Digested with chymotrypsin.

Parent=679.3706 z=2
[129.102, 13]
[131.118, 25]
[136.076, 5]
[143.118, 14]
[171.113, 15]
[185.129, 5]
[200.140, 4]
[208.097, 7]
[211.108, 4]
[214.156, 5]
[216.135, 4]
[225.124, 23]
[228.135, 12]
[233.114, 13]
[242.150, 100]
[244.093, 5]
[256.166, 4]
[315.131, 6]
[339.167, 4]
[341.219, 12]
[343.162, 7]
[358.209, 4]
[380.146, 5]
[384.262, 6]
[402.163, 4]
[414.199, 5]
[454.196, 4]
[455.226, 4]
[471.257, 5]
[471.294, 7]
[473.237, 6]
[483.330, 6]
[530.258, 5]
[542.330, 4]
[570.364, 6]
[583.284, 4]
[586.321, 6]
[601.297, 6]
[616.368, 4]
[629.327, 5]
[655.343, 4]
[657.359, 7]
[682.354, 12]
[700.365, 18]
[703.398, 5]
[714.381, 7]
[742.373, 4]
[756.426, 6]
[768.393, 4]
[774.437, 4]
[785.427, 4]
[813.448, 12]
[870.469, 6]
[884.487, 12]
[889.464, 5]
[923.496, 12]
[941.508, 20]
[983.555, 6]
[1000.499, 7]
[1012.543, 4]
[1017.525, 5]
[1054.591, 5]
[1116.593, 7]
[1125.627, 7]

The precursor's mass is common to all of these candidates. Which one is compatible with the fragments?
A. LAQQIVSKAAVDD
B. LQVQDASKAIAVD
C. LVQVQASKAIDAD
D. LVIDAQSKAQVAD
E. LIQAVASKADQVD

B: LQVQDASKAIAVD. Matched b and y fragment ions: 1 for A, 16 for B, 2 for C, 1 for D and 2 for E.

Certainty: firm, 99%
Interpreted peaks:
| m/z | ion |
|---|---|
| 242.150 | b2+ |
| 225.124 | b2-NH3+ |
| 941.508 | b9+ |
| 171.113 | int(AV) |
| 143.118 | int(AV-CO) |
| 233.114 | y2+ |
| 923.496 | b9-H2O+ |
| 341.219 | b3+ |
| 228.135 | int(QV) |
| 1116.593 | y11+ |
| 1000.499 | y10-NH3+ |
| 714.381 | a7+ |
| 1125.627 | b11+ |
| 343.162 | int(VQD) |
| 384.262 | int(KAIA) |
| 315.131 | int(QDA) |
| 870.469 | b8+ |
| 756.426 | y8-H2O+ |
| 244.093 | int(QD) |
| 185.129 | int(AI) |
| 1054.591 | b10+ |
| 889.464 | y9+ |
| 214.156 | a2+ |
| 471.257 | b9++ |
| 1017.525 | y10+ |
| 414.199 | int(VQDA) |
| 703.398 | y7+ |
| 256.166 | int(AIA) |
| 200.140 | int(KA) |
| 216.135 | int(SK) |
| 358.209 | int(ASKA) |
| 402.163 | int(QDAS) |
| 616.368 | y6+ |
| 742.373 | b7+ |
| 655.343 | b6+ |
| 774.437 | y8+ |